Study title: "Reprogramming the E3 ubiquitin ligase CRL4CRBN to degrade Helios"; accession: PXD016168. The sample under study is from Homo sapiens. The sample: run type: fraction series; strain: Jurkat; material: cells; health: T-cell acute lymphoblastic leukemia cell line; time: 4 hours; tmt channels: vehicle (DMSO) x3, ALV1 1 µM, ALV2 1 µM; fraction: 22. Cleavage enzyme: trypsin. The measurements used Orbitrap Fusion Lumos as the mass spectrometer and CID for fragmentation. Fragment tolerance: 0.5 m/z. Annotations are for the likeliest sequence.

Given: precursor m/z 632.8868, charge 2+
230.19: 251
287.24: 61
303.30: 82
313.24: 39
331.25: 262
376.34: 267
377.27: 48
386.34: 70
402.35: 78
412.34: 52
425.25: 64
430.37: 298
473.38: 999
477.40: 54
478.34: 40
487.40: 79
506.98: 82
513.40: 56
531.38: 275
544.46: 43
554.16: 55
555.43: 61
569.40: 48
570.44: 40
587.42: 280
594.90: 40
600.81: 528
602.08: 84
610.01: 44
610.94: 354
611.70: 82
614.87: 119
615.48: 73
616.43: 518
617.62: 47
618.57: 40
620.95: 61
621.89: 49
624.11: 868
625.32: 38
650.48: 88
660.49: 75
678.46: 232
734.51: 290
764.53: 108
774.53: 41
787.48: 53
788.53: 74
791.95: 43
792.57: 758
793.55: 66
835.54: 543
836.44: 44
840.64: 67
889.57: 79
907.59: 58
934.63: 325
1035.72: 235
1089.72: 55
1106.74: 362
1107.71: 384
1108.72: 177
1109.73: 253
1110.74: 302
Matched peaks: 303.30 (a1) | 331.25 (b1) | 376.34 (y1) | 377.27 (y1 iso1) | 402.35 (a2) | 412.34 (b2-H2O) | 430.37 (b2) | 473.38 (y2) | 513.40 (b3-H2O) | 531.38 (b3) | 569.40 (y3-H2O) | 587.42 (y3) | 624.11 (precursor-H2O^2) | 650.48 (a4) | 660.49 (b4-H2O) | 678.46 (b4) | 734.51 (y4) | 764.53 (a5) | 774.53 (b5-H2O) | 792.57 (b5) | 793.55 (b5 iso1) | 835.54 (y5) | 836.44 (y5 iso1) | 889.57 (b6) | 934.63 (y6)
Putative IDs:
1) (+229.16)-TVTFNPK(+229.16) [0.99]
Modifications: a TMT 6/10/11-plex tag on the N-terminus and a TMT 6/10/11-plex tag on K7 | Chemical formula: C53[13C]8H99N11[15N]2O15 | Share of listed intensity explained: 55% | Backbone bonds with an ion: 6 of 6 | Precursor neutral mass: 1263.759 Da | Cleavage: one end was not made by the enzyme | Order taken from the database: none